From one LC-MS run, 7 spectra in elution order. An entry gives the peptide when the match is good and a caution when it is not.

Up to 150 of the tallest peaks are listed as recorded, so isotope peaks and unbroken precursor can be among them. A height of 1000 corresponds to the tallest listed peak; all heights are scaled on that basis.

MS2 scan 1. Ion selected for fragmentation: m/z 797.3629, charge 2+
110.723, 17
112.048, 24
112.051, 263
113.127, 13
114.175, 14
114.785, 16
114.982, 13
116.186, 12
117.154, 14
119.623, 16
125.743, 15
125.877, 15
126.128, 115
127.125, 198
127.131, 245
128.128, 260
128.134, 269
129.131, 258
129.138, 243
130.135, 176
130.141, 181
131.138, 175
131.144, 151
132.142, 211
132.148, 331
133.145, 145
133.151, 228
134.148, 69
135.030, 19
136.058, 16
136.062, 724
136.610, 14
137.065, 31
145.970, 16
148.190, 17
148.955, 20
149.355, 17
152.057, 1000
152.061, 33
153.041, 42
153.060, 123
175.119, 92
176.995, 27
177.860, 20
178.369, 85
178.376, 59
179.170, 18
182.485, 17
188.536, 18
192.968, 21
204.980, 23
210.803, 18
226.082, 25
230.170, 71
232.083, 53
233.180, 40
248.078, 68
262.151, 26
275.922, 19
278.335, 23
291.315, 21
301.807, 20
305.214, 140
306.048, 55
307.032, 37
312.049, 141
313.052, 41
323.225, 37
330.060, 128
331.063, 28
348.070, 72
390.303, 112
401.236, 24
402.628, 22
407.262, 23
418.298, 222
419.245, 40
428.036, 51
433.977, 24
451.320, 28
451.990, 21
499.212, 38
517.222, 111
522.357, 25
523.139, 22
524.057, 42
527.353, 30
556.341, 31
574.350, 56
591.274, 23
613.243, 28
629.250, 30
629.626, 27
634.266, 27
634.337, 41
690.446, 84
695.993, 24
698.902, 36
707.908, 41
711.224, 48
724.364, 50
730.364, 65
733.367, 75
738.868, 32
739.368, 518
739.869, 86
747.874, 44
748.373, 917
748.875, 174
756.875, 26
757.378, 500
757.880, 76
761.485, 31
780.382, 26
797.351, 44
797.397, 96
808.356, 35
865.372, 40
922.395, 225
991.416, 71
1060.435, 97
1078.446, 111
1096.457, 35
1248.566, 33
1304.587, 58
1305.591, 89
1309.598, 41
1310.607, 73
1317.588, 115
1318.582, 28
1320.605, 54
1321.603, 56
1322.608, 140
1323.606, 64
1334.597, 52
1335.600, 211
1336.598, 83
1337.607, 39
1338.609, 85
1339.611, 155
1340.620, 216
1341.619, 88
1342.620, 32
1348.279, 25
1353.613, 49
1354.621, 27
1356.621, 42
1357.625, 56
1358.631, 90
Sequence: (+304.21)-LSS(+79.97)GGGGGGGSSSSR
P(correct): 0.90
Alternatives: (+304.21)-LS(+79.97)SGGGGGGGSSSSR, probability 0.05
Localization is not certain.
Protein: Cholecystokinin receptor type A (Cckar, O08786)
Protein positions: 255-269
Precursor neutral mass: 1592.711 Da
Marked peaks, taking the likeliest candidate:
m/z 126.128: reporter ion
m/z 127.125: reporter ion
m/z 127.131: reporter ion
m/z 128.128: reporter ion
m/z 128.134: reporter ion
m/z 129.131: reporter ion
m/z 129.138: reporter ion
m/z 130.135: reporter ion
m/z 130.141: reporter ion
m/z 131.138: reporter ion
m/z 131.144: reporter ion
m/z 132.142: reporter ion
m/z 132.148: reporter ion
m/z 133.145: reporter ion
m/z 133.151: reporter ion
m/z 134.148: reporter ion
m/z 175.119: y1
m/z 262.151: y2
m/z 305.214: tag ion
m/z 390.303: a1
m/z 418.298: b1
m/z 574.350: b3-H3PO4
m/z 748.373: precursor-H3PO4++
m/z 748.875: precursor-H3PO4++ 13C
m/z 808.356: y10
m/z 865.372: y11
m/z 922.395: y12
m/z 991.416: y13-H3PO4
m/z 1078.446: y14-H3PO4

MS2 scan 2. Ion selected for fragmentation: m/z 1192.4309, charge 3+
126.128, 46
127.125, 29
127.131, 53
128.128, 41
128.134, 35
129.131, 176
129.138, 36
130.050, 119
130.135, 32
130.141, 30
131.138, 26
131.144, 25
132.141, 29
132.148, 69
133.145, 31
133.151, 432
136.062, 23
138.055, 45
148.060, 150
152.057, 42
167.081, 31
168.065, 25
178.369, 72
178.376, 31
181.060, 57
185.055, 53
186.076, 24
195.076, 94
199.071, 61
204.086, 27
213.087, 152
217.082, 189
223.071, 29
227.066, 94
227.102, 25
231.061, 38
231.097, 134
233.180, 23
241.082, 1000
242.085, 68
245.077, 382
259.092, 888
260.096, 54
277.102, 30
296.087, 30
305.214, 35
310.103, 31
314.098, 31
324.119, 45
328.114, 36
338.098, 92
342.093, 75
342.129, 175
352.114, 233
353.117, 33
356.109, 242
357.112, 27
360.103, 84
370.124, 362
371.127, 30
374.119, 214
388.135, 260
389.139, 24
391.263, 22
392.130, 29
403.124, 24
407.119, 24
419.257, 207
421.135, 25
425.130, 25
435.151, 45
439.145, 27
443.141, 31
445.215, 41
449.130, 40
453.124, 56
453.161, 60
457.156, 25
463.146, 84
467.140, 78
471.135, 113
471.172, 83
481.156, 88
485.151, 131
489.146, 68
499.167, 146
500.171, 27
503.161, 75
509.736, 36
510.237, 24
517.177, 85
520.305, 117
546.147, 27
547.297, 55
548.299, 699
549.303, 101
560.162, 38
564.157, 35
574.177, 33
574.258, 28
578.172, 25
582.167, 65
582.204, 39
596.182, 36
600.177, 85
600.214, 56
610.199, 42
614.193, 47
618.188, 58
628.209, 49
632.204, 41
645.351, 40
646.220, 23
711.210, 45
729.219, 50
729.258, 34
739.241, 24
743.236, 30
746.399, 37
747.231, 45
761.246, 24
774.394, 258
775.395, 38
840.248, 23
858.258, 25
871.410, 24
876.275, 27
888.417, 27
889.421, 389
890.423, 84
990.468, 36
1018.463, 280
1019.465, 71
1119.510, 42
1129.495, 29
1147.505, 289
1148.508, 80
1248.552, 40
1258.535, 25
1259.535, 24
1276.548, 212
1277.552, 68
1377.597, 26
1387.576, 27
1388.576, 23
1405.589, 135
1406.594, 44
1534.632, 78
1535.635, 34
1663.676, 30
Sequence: (+304.21)-NEPEDEEEEEEEEEEEDDEEEEEDEE
P(correct): 0.99
Protein: High mobility group protein B2 (Hmgb2, P30681)
Protein positions: 185-210
Precursor neutral mass: 3574.271 Da
Marked peaks:
m/z 126.128: reporter ion
m/z 127.125: reporter ion
m/z 127.131: reporter ion
m/z 128.128: reporter ion
m/z 128.134: reporter ion
m/z 129.131: reporter ion
m/z 129.138: reporter ion
m/z 130.050: y1-H2O
m/z 130.135: reporter ion
m/z 130.141: reporter ion
m/z 131.138: reporter ion
m/z 131.144: reporter ion
m/z 132.141: reporter ion
m/z 132.148: reporter ion
m/z 133.145: reporter ion
m/z 133.151: reporter ion
m/z 148.060: y1
m/z 259.092: y2-H2O
m/z 260.096: y2-H2O 13C
m/z 277.102: y2
m/z 305.214: tag ion
m/z 324.119: internal PED-H2O
m/z 342.093: internal EDD-H2O
m/z 342.129: internal PED
m/z 360.103: internal EDD
m/z 370.124: internal EEE-H2O
m/z 371.127: internal EEE-H2O 13C
m/z 374.119: y3-H2O
m/z 388.135: internal EEE
m/z 389.139: internal EEE 13C
m/z 391.263: a1
m/z 392.130: y3
m/z 419.257: b1
m/z 471.172: internal EPED
m/z 489.146: internal EEDD
m/z 503.161: y4-H2O
m/z 517.177: internal EEEE
m/z 520.305: a2
m/z 548.299: b2
m/z 549.303: b2 13C
m/z 600.214: internal PEDEE
m/z 632.204: y5-H2O
m/z 645.351: b3
m/z 729.258: internal PEDEEE
m/z 746.399: a4
m/z 761.246: y6-H2O
m/z 774.394: b4
m/z 775.395: b4 13C
m/z 871.410: b5-H2O
m/z 889.421: b5
m/z 890.423: b5 13C
m/z 990.468: a6
m/z 1018.463: b6
m/z 1019.465: b6 13C
m/z 1119.510: a7
m/z 1129.495: b7-H2O
m/z 1147.505: b7
m/z 1148.508: b7 13C
m/z 1248.552: a8
m/z 1258.535: b8-H2O
m/z 1259.535: b8-H2O 13C
m/z 1276.548: b8
m/z 1277.552: b8 13C
m/z 1377.597: a9
m/z 1387.576: b9-H2O
m/z 1388.576: b9-H2O 13C
m/z 1405.589: b9
m/z 1406.594: b9 13C
m/z 1534.632: b10
m/z 1535.635: b10 13C
m/z 1663.676: b11

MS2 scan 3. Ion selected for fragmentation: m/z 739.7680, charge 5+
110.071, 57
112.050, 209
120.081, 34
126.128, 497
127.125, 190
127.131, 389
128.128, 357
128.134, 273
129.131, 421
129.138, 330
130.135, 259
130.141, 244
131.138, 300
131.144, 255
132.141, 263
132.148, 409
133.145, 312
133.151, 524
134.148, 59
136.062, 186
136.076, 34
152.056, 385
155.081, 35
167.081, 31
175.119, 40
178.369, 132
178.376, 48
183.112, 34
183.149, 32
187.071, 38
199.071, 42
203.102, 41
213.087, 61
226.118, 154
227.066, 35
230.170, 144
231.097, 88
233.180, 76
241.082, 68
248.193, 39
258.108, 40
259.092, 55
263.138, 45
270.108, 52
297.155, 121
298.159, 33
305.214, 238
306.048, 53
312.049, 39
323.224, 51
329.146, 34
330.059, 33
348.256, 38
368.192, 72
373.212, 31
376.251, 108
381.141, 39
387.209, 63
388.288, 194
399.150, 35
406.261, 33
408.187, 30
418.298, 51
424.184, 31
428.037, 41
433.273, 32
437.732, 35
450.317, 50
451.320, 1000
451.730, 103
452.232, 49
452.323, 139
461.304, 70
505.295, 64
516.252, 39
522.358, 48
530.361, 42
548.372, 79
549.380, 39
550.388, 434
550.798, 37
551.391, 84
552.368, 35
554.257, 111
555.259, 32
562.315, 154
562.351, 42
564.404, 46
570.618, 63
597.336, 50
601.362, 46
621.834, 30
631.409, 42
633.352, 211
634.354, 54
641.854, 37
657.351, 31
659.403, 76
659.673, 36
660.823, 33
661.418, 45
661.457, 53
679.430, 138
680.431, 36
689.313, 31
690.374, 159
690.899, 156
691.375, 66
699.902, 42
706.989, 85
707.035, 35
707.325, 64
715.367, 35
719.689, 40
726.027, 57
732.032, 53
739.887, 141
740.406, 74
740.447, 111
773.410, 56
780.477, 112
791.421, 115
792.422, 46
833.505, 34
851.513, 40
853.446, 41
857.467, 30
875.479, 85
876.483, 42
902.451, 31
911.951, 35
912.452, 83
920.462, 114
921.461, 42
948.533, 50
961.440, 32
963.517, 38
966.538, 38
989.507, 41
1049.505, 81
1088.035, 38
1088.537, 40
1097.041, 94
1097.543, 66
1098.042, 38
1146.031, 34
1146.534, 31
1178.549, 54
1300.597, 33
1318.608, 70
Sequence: (+304.21)-AEGAGTEEEGT(+79.97)PK(+304.21)ESEPQAAADATEVK(+304.21)
P(correct): 0.85
Alternatives: (+304.21)-AEGAGTEEEGTPK(+304.21)ES(+79.97)EPQAAADATEVK(+304.21), probability 0.15
Localization is not certain.
Protein: Brain acid soluble protein 1 (Basp1, Q91XV3)
Protein positions: 26-52
Precursor neutral mass: 3693.804 Da
Marked peaks, taking the likeliest candidate:
m/z 126.128: reporter ion
m/z 127.125: reporter ion
m/z 127.131: reporter ion
m/z 128.128: reporter ion
m/z 128.134: reporter ion
m/z 129.131: reporter ion
m/z 129.138: reporter ion
m/z 130.135: reporter ion
m/z 130.141: reporter ion
m/z 131.138: reporter ion
m/z 131.144: reporter ion
m/z 132.141: reporter ion
m/z 132.148: reporter ion
m/z 133.145: reporter ion
m/z 133.151: reporter ion
m/z 134.148: reporter ion
m/z 258.108: internal EGA
m/z 297.155: internal PQA
m/z 298.159: internal PQA 13C
m/z 305.214: tag ion
m/z 329.146: internal AAAD
m/z 348.256: a1
m/z 368.192: internal PQAA
m/z 376.251: b1
m/z 451.320: y1
m/z 452.323: y1 13C
m/z 505.295: b2
m/z 550.388: y2
m/z 551.391: y2 13C
m/z 554.257: internal PQAAAD
m/z 555.259: internal PQAAAD 13C
m/z 562.315: b3
m/z 633.352: b4
m/z 634.354: b4 13C
m/z 659.403: internal PK(+304.21)E
m/z 661.418: y3-H2O
m/z 679.430: y3
m/z 680.431: y3 13C
m/z 690.374: b5
m/z 691.375: b5 13C
m/z 773.410: b6-H2O
m/z 780.477: y4
m/z 791.421: b6
m/z 792.422: b6 13C
m/z 833.505: y5-H2O
m/z 851.513: y5
m/z 875.479: internal PK(+304.21)ESE
m/z 876.483: internal PK(+304.21)ESE 13C
m/z 902.451: b7-H2O
m/z 920.462: b7
m/z 921.461: b7 13C
m/z 948.533: y6-H2O
m/z 966.538: y6
m/z 1049.505: b8
m/z 1097.041: b16-H3PO4++
m/z 1097.543: b16-H3PO4++ 13C
m/z 1098.042: b16-H3PO4++ 13C2
m/z 1146.031: b16++
m/z 1146.534: b16++ 13C
m/z 1178.549: b9
m/z 1318.608: b11-H3PO4

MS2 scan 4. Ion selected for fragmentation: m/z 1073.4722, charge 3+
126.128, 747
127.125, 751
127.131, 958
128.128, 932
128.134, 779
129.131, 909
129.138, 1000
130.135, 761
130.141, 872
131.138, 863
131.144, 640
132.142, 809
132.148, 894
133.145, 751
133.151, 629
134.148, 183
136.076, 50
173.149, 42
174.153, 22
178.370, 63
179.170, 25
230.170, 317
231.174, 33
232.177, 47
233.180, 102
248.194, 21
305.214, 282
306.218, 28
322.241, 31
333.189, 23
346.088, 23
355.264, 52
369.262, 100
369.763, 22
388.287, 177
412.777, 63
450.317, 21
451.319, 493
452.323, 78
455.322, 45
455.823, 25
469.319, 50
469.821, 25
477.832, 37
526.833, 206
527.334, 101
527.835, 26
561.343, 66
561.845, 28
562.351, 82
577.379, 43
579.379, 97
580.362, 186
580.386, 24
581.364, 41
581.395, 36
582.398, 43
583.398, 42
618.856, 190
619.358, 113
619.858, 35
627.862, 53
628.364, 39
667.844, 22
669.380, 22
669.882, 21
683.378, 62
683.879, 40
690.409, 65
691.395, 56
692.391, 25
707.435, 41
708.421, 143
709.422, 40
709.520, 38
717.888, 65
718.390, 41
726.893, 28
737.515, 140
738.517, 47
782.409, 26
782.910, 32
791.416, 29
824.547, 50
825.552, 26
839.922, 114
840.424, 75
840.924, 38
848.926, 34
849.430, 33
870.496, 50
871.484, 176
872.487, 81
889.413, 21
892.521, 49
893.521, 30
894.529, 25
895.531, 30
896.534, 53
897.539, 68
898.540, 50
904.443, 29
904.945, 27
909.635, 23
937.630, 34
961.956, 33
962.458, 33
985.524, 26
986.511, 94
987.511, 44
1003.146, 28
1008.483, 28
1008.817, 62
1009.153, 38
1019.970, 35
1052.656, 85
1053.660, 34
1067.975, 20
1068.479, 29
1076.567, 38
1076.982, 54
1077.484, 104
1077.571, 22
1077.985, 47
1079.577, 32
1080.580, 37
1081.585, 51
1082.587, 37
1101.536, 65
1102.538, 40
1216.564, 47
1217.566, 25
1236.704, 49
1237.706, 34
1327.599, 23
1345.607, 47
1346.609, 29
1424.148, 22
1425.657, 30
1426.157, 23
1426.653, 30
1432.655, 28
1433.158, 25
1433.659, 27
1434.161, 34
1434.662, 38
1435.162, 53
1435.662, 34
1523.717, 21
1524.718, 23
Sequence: (+304.21)-K(+304.21)SLDS(+79.97)DES(+79.97)EDEDDDYQQK(+304.21)
P(correct): 0.95
Protein: 28 kDa heat- and acid-stable phosphoprotein (Pdap1, Q3UHX2)
Protein positions: 56-73
Precursor neutral mass: 3217.395 Da
Marked peaks:
m/z 126.128: reporter ion
m/z 127.125: reporter ion
m/z 127.131: reporter ion
m/z 128.128: reporter ion
m/z 128.134: reporter ion
m/z 129.131: reporter ion
m/z 129.138: reporter ion
m/z 130.135: reporter ion
m/z 130.141: reporter ion
m/z 131.138: reporter ion
m/z 131.144: reporter ion
m/z 132.142: reporter ion
m/z 132.148: reporter ion
m/z 133.145: reporter ion
m/z 133.151: reporter ion
m/z 134.148: reporter ion
m/z 136.076: immonium Y
m/z 305.214: tag ion
m/z 306.218: tag ion 13C
m/z 346.088: internal DDD
m/z 369.262: b1++
m/z 369.763: b1++ 13C
m/z 412.777: b2++
m/z 451.319: y1
m/z 452.323: y1 13C
m/z 469.319: b3++
m/z 469.821: b3++ 13C
m/z 526.833: b4++
m/z 527.334: b4++ 13C
m/z 527.835: b4++ 13C2
m/z 561.343: b5-H3PO4++
m/z 561.845: b5-H3PO4++ 13C
m/z 562.351: y2-NH3
m/z 579.379: y2
m/z 580.386: y2 13C
m/z 618.856: b6-H3PO4++
m/z 619.358: b6-H3PO4++ 13C
m/z 619.858: b6-H3PO4++ 13C2
m/z 667.844: b6++
m/z 683.378: b7-H3PO4++
m/z 683.879: b7-H3PO4++ 13C
m/z 690.409: y3-NH3
m/z 707.435: y3
m/z 709.520: a1
m/z 737.515: b1
m/z 738.517: b1 13C
m/z 824.547: b2
m/z 825.552: b2 13C
m/z 870.496: y4
m/z 909.635: a3
m/z 937.630: b3
m/z 985.524: y5
m/z 1052.656: b4
m/z 1053.660: b4 13C
m/z 1236.704: b6-H3PO4
m/z 1237.706: b6-H3PO4 13C
m/z 1327.599: y8-NH3

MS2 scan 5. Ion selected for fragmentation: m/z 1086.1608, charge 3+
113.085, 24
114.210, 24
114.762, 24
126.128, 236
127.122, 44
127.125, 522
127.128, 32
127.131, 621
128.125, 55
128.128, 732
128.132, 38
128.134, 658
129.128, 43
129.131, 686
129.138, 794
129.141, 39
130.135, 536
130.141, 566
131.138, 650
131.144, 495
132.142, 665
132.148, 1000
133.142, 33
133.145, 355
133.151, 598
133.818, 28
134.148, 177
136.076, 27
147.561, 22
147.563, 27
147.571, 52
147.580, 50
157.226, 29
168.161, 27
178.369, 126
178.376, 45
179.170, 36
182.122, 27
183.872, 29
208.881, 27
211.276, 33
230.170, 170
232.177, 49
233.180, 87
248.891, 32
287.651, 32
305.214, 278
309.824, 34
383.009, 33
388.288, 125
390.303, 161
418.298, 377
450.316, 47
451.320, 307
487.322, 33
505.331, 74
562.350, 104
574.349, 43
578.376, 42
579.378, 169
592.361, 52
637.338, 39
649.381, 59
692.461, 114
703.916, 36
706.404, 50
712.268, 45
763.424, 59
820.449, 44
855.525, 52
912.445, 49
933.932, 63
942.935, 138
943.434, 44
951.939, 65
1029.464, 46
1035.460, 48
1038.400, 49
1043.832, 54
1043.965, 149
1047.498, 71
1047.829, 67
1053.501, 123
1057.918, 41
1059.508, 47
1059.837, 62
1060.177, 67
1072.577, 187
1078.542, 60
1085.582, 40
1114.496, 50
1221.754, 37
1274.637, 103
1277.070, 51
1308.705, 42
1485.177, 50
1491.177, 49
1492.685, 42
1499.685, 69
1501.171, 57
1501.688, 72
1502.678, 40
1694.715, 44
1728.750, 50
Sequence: (+304.21)-LSSGGGGGGGSSSS(+79.97)RYEDSDGC(+57.02)YLQK(+304.21)
P(correct): 0.35
Alternatives: (+304.21)-LSSGGGGGGGSSS(+79.97)SRYEDSDGC(+57.02)YLQK(+304.21), probability 0.30; (+304.21)-LSSGGGGGGGSS(+79.97)SSRYEDSDGC(+57.02)YLQK(+304.21), probability 0.25; (+304.21)-LSSGGGGGGGS(+79.97)SSSRYEDSDGC(+57.02)YLQK(+304.21), probability 0.05
Localization is not certain.
Protein: Cholecystokinin receptor type A (Cckar, O08786)
Protein positions: 255-280
Precursor neutral mass: 3255.461 Da
Marked peaks, taking the likeliest candidate:
m/z 126.128: reporter ion
m/z 127.122: reporter ion
m/z 127.125: reporter ion
m/z 127.128: reporter ion
m/z 127.131: reporter ion
m/z 128.125: reporter ion
m/z 128.128: reporter ion
m/z 128.132: reporter ion
m/z 128.134: reporter ion
m/z 129.128: reporter ion
m/z 129.131: reporter ion
m/z 129.138: reporter ion
m/z 129.141: reporter ion
m/z 130.135: reporter ion
m/z 130.141: reporter ion
m/z 131.138: reporter ion
m/z 131.144: reporter ion
m/z 132.142: reporter ion
m/z 132.148: reporter ion
m/z 133.142: reporter ion
m/z 133.145: reporter ion
m/z 133.151: reporter ion
m/z 134.148: reporter ion
m/z 136.076: immonium Y
m/z 305.214: tag ion
m/z 390.303: a1
m/z 418.298: b1
m/z 451.320: y1
m/z 487.322: b2-H2O
m/z 505.331: b2
m/z 562.350: y2-NH3
m/z 574.349: b3-H2O
m/z 579.378: y2
m/z 592.361: b3
m/z 649.381: b4
m/z 692.461: y3
m/z 706.404: b5
m/z 763.424: b6
m/z 820.449: b7
m/z 855.525: y4
m/z 942.935: b18-H3PO4++
m/z 943.434: b18-H3PO4++ 13C
m/z 1043.965: b20-H3PO4++
m/z 1053.501: precursor-H3PO4+++
m/z 1072.577: y6
m/z 1078.542: b11
m/z 1274.637: y8

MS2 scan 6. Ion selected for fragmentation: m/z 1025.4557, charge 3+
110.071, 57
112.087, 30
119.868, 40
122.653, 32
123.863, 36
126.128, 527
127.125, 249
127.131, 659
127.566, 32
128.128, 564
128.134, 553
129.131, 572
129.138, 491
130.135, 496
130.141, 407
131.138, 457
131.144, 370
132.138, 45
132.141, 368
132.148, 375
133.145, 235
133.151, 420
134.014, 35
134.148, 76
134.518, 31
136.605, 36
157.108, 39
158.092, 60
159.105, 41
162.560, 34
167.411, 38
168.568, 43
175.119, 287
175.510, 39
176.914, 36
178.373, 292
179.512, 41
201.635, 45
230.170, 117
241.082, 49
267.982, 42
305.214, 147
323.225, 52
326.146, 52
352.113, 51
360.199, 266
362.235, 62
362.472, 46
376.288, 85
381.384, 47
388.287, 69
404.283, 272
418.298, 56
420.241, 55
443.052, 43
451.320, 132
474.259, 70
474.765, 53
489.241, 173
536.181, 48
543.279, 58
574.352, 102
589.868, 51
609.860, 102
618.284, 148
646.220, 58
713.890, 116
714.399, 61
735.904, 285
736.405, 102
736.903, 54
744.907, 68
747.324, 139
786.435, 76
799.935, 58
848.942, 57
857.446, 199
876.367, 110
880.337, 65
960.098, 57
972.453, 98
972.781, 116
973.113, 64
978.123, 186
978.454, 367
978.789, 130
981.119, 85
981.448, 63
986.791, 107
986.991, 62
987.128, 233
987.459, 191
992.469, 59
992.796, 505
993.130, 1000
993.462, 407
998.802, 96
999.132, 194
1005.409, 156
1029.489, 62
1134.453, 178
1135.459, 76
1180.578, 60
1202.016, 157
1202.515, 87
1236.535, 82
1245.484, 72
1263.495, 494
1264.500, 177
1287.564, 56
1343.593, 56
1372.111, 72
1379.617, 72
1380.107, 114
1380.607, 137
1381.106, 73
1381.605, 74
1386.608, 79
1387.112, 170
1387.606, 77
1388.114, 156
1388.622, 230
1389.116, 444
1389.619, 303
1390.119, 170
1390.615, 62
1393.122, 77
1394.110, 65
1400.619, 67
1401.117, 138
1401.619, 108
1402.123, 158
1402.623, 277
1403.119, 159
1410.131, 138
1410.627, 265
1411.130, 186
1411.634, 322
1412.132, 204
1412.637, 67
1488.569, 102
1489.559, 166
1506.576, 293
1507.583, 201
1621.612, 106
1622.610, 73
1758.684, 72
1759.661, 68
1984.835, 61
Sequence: (+304.21)-VTS(+79.97)FRDLIHDQDEEEEEEEGQR
P(correct): 0.95
Protein: NSFL1 cofactor p47 (Nsfl1c, Q9CZ44)
Protein positions: 72-93
Precursor neutral mass: 3073.345 Da
Marked peaks:
m/z 110.071: immonium H
m/z 112.087: immonium R-NH3
m/z 126.128: reporter ion
m/z 127.125: reporter ion
m/z 127.131: reporter ion
m/z 128.128: reporter ion
m/z 128.134: reporter ion
m/z 129.131: reporter ion
m/z 129.138: reporter ion
m/z 130.135: reporter ion
m/z 130.141: reporter ion
m/z 131.138: reporter ion
m/z 131.144: reporter ion
m/z 132.138: reporter ion
m/z 132.141: reporter ion
m/z 132.148: reporter ion
m/z 133.145: reporter ion
m/z 133.151: reporter ion
m/z 134.148: reporter ion
m/z 157.108: y1-H2O
m/z 158.092: y1-NH3
m/z 175.119: y1
m/z 305.214: tag ion
m/z 360.199: y3
m/z 376.288: a1
m/z 404.283: b1
m/z 489.241: y4
m/z 574.352: b3-H3PO4
m/z 609.860: b8-H3PO4++
m/z 618.284: y5
m/z 735.904: b10-H3PO4++
m/z 736.405: b10-H3PO4++ 13C
m/z 736.903: b10-H3PO4++ 13C2
m/z 747.324: y6
m/z 799.935: b11-H3PO4++
m/z 857.446: b12-H3PO4++
m/z 876.367: y7
m/z 992.796: precursor-H3PO4+++
m/z 993.130: precursor-H3PO4+++ 13C
m/z 993.462: precursor-H3PO4+++ 13C2
m/z 1005.409: y8
m/z 1134.453: y9
m/z 1135.459: y9 13C
m/z 1202.016: y19++
m/z 1202.515: y19++ 13C
m/z 1236.535: y20-H3PO4++
m/z 1245.484: y10-H2O
m/z 1263.495: y10
m/z 1264.500: y10 13C
m/z 1488.569: y12-H2O
m/z 1489.559: y12-NH3
m/z 1506.576: y12
m/z 1507.583: y12 13C
m/z 1621.612: y13
m/z 1622.610: y13 13C
m/z 1984.835: y16

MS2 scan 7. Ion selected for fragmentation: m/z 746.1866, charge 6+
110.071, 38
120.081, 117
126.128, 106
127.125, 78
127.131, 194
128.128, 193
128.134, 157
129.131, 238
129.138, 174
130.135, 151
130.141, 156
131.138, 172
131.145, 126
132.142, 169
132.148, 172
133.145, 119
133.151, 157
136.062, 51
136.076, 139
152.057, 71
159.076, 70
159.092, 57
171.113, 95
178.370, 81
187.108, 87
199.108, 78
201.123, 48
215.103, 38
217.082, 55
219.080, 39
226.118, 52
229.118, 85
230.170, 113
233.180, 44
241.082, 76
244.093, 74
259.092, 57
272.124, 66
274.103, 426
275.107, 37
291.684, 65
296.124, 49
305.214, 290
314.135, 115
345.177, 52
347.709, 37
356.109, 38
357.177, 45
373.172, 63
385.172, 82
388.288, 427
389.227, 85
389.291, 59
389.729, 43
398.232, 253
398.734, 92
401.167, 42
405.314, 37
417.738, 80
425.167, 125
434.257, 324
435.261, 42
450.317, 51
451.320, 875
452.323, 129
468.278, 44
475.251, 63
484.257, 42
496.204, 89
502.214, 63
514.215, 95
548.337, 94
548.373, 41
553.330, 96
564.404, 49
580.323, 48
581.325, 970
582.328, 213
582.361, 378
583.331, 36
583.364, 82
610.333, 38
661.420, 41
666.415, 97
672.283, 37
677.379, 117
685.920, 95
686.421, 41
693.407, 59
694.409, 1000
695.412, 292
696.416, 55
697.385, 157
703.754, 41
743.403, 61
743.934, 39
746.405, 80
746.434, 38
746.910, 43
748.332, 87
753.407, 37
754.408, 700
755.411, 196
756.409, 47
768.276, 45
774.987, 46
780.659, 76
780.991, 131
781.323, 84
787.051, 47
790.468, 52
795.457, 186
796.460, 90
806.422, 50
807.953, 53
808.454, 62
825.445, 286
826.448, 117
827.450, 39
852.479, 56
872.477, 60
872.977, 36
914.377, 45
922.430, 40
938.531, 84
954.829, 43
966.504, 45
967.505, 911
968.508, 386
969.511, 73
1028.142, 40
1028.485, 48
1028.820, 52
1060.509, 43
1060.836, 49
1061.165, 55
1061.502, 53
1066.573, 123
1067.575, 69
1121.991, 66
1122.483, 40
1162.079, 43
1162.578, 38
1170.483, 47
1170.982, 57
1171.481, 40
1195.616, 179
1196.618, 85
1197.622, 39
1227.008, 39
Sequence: (+304.21)-EFITGDVEPTDAES(+79.97)AWHSENEEEDK(+304.21)LAGDMK(+304.21)
P(correct): 0.40
Alternatives: (+304.21)-EFITGDVEPTDAESAWHS(+79.97)ENEEEDK(+304.21)LAGDMK(+304.21), probability 0.35; (+304.21)-EFITGDVEPT(+79.97)DAESAWHSENEEEDK(+304.21)LAGDMK(+304.21), probability 0.20
Localization is not certain.
Protein: Nucleosome assembly protein 1-like 4 (Nap1l4, Q78ZA7)
Protein positions: 108-138
Precursor neutral mass: 4471.076 Da
Marked peaks, taking the likeliest candidate:
m/z 110.071: immonium H
m/z 120.081: immonium F
m/z 126.128: reporter ion
m/z 127.125: reporter ion
m/z 127.131: reporter ion
m/z 128.128: reporter ion
m/z 128.134: reporter ion
m/z 129.131: reporter ion
m/z 129.138: reporter ion
m/z 130.135: reporter ion
m/z 130.141: reporter ion
m/z 131.138: reporter ion
m/z 131.145: reporter ion
m/z 132.142: reporter ion
m/z 132.148: reporter ion
m/z 133.145: reporter ion
m/z 133.151: reporter ion
m/z 159.076: internal TG
m/z 159.092: immonium W
m/z 171.113: internal PT-CO
m/z 187.108: internal DV-CO
m/z 199.108: internal PT
m/z 201.123: internal VE-CO
m/z 215.103: internal DV
m/z 217.082: internal TD
m/z 229.118: internal VE
m/z 241.082: internal EE-H2O
m/z 244.093: internal EN
m/z 259.092: internal EE
m/z 272.124: internal GDV
m/z 274.103: internal TGD
m/z 275.107: internal TGD 13C
m/z 291.684: y2++
m/z 296.124: internal PTD-H2O
m/z 305.214: tag ion
m/z 314.135: internal PTD
m/z 357.177: internal LAGD
m/z 373.172: internal TGDV
m/z 385.172: internal PTDA
m/z 401.167: internal GDVE
m/z 434.257: b1
m/z 435.261: b1 13C
m/z 451.320: y1
m/z 452.323: y1 13C
m/z 514.215: internal PTDAE
m/z 548.337: internal DK(+304.21)
m/z 553.330: a2
m/z 581.325: b2
m/z 582.328: b2 13C
m/z 582.361: y2
m/z 583.331: b2 13C2
m/z 583.364: y2 13C
m/z 661.420: internal DK(+304.21)L
m/z 666.415: a3
m/z 677.379: internal EDK(+304.21)
m/z 685.920: y7++
m/z 686.421: y7++ 13C
m/z 694.409: b3
m/z 695.412: b3 13C
m/z 696.416: b3 13C2
m/z 697.385: y3
m/z 754.408: y4
m/z 755.411: y4 13C
m/z 756.409: y4 13C2
m/z 790.468: internal EDK(+304.21)L
m/z 795.457: b4
m/z 796.460: b4 13C
m/z 806.422: internal EEDK(+304.21)
m/z 807.953: y9++
m/z 808.454: y9++ 13C
m/z 825.445: y5
m/z 826.448: y5 13C
m/z 827.450: y5 13C2
m/z 852.479: b5
m/z 872.477: y10++
m/z 872.977: y10++ 13C
m/z 938.531: y6
m/z 967.505: b6
m/z 968.508: b6 13C
m/z 969.511: b6 13C2
m/z 1066.573: b7
m/z 1067.575: b7 13C
m/z 1195.616: b8
m/z 1196.618: b8 13C
m/z 1197.622: b8 13C2

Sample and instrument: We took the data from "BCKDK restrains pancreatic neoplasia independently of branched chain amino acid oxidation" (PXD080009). The sample was obtained from Mus musculus. Pancreas ground under liquid nitrogen, lysed with SDC, S-trap tryptic digestion, TMTpro 16-plex labelling, Fe-NTA phosphopeptide enrichment, nanoLC Orbitrap Fusion Lumos with FAIMS, DDA hrMS2. The peptides result from digestion with trypsin. MS2 spectra: HCD, acquired on Orbitrap Fusion Lumos.